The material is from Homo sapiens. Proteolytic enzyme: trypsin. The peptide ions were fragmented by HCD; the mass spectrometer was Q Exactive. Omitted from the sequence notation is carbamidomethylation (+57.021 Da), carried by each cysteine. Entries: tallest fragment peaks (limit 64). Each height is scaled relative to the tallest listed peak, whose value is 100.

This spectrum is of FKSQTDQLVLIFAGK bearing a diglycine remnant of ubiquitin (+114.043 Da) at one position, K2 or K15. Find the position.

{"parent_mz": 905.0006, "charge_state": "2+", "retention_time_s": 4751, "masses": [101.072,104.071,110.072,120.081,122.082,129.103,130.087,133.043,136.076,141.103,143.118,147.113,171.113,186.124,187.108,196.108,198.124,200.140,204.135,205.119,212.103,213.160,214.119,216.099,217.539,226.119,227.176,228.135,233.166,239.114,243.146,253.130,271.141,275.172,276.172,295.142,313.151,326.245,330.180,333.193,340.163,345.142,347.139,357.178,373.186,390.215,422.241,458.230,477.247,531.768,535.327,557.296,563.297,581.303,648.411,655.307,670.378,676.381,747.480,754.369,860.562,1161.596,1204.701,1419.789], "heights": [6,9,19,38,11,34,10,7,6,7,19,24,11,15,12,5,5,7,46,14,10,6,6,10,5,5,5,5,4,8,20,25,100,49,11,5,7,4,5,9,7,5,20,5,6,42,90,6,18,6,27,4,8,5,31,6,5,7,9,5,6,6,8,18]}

So it is K2: FK[GG]SQTDQLVLIFAGK. Checked against y2 at 204.135, y3 at 275.172 and y4 at 422.241: K2 fits, no fit for K15.

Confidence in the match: confident, 99%
Matched peaks:
| m/z | ion |
|---|---|
| 422.241 | y4 |
| 275.172 | y3 |
| 204.135 | y2 |
| 390.215 | b2 |
| 120.081 | immonium F |
| 129.103 | y1-H2O |
| 648.411 | y6 |
| 535.327 | y5 |
| 147.113 | y1 |
| 477.247 | b3 |
| 1419.789 | y13 |
| 186.124 | y2-H2O |
| 187.108 | y2-NH3 |
| 216.099 | int. SQ |
| 130.087 | y1-NH3 |
| 747.480 | y7 |
| 1204.701 | y11 |
| 860.562 | y8 |
| 101.072 | immonium Q |
| 373.186 | b2-NH3 |
| 213.160 | int. LV |
| 1161.596 | b9 |
| 531.768 | b8++ |
| 227.176 | int. LI |
| 581.303 | b9++ |
| 330.180 | int. K[GG]S |
| 357.178 | int. DQL |
| 345.142 | int. QTD |
| 326.245 | int. LVL |